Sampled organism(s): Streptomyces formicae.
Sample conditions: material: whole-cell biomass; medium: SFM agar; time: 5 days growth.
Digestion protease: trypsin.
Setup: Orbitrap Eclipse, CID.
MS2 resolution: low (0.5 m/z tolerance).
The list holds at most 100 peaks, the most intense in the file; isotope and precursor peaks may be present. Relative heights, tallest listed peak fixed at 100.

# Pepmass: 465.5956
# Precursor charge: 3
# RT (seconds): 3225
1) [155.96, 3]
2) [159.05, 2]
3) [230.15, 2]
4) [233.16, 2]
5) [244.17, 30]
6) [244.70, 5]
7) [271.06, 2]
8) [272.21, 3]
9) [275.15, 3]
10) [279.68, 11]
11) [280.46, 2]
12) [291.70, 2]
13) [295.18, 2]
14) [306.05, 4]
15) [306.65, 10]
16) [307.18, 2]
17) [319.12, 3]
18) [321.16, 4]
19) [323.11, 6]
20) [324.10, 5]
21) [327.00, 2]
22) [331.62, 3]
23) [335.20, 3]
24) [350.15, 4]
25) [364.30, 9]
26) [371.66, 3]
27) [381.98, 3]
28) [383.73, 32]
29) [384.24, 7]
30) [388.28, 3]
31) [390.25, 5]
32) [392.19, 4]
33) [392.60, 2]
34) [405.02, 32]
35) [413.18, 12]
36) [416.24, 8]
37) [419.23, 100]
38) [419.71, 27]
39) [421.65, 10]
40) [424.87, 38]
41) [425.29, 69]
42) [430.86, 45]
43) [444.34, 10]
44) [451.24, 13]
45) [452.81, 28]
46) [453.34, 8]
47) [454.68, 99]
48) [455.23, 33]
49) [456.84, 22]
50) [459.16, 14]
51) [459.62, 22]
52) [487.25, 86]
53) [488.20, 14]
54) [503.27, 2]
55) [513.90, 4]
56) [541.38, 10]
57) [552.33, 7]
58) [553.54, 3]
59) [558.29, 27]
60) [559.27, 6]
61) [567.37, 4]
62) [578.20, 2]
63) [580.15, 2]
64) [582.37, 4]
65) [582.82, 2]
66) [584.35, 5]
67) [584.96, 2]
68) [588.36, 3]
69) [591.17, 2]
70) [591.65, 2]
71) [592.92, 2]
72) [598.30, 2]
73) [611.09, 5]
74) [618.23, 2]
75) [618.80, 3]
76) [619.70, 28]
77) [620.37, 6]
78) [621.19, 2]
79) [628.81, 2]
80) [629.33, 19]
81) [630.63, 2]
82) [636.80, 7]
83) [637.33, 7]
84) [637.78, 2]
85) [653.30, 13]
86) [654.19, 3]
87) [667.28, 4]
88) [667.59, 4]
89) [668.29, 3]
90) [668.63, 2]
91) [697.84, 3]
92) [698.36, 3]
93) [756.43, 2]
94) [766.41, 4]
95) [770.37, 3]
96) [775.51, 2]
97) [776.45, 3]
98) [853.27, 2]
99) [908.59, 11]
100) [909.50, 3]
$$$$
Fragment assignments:
319.12  y3
390.25  y4
487.25  y5
244.17  y5 2+
558.29  y6
279.68  y6 2+
629.33  y7
371.66  y8 2+
653.30  b3
766.41  b4
383.73  b4 2+
419.23  b5 2+
908.59  b6
454.68  b6 2+
306.65  y7-NH3 2+ or y7-H2O 2+
459.62  p-H2O 3+
488.20  y5 iso1
559.27  y6 iso1
654.19  b3 iso1
909.50  b6 iso1
Match: (+304.21)-AYNLAAPASGR
Conf.: 0.99
Mods: a TMTpro tag on the N-terminus; Calculated mass: 1393.7639 Da; Precursor mass error: +0.8 ppm; Matched intensity: 45%; Bond coverage: 6 of 10; Source protein: Transcription termination factor Rho (rho, A0A291QGB5)